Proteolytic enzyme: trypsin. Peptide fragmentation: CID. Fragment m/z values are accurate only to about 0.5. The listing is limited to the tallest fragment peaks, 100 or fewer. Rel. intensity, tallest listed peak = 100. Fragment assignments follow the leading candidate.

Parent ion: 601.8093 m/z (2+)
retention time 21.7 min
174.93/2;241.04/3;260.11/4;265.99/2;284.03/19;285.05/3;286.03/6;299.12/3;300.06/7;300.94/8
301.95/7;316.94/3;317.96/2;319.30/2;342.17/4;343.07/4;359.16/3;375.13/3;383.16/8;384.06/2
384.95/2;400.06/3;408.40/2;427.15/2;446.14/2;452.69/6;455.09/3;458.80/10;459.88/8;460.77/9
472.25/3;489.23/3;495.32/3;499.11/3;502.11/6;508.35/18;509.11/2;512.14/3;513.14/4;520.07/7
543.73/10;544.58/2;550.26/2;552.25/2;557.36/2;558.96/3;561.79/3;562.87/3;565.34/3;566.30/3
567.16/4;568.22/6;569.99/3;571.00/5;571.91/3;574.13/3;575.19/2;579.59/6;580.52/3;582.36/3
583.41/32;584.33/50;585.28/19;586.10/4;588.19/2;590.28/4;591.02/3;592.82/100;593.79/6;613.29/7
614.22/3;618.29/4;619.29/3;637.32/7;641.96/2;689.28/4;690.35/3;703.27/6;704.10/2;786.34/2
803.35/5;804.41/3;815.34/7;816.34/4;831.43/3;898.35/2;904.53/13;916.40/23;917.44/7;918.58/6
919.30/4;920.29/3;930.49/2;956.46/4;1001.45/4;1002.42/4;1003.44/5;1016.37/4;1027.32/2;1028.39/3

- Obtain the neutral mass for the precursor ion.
  1201.604 Da, calculated as (m/z − 1.00728) × 2.

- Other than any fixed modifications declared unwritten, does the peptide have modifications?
  No, nothing to report.

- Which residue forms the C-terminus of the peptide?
  That is arginine (R).

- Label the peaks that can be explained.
  precursor-H2O++ 592.82; y8 904.53; b4-NH3 383.16; y7 803.35; y9 1003.44; y5 618.29; y6 689.28; b3 299.12; y4 489.23; y3 375.13; y7 isotope 804.41; b4-NH3 isotope 384.06

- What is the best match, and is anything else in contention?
  QAVTNAENTVR (confident)